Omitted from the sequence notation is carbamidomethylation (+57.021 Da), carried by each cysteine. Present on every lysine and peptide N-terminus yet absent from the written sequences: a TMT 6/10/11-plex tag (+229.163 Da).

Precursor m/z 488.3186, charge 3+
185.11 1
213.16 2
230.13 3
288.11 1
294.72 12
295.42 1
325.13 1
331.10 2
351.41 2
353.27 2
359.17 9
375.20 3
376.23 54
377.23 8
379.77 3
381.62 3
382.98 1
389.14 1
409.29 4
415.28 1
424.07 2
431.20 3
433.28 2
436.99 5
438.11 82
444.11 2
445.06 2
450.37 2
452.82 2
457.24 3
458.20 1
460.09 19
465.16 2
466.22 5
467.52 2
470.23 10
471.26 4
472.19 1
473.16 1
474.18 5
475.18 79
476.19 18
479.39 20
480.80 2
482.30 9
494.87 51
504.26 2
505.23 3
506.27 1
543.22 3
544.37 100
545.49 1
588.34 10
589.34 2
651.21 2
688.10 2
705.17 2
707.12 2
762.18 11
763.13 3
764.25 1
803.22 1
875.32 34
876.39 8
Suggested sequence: FQSLGLIVK (very high, 99%)
Modified residues: only the fixed ones
Mass error: +1.0 ppm
Matched intensity: 63%
Cleavages seen: 6 of 8
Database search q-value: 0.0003
Protein match: Activating signal cointegrator 1 complex subunit 1 (Ascc1, Q9D8Z1)
Observed mass: 1461.934 Da
Order not fixed by the main ion series: F1-Q2, S3-L4
Explained peaks:
ion	m/z
y3^2+	294.72
y4^2+	351.41
b4^2+	353.27
y1-NH3	359.17
y1	376.23
y5^2+	379.77
b5^2+	381.62
b6^2+	438.11
y2-H2O	457.24
y2	475.18
y2 13C	476.19
precursor-H2O^3+	482.30
b7^2+	494.87
b2	505.23
b2 13C	506.27
y3	588.34
y3 13C	589.34
b4	705.17
b5	762.18
b5 13C	763.13
b6	875.32
b6 13C	876.39

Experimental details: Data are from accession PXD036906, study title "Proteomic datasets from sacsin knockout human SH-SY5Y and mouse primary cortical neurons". Sample origin: Mus musculus. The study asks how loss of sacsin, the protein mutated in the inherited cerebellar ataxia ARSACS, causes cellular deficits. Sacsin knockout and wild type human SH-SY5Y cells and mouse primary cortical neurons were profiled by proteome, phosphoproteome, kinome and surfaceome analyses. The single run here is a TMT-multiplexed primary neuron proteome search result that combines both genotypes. Protease for the digest: trypsin. These are CID spectra. Fragment m/z values are accurate only to about 0.5.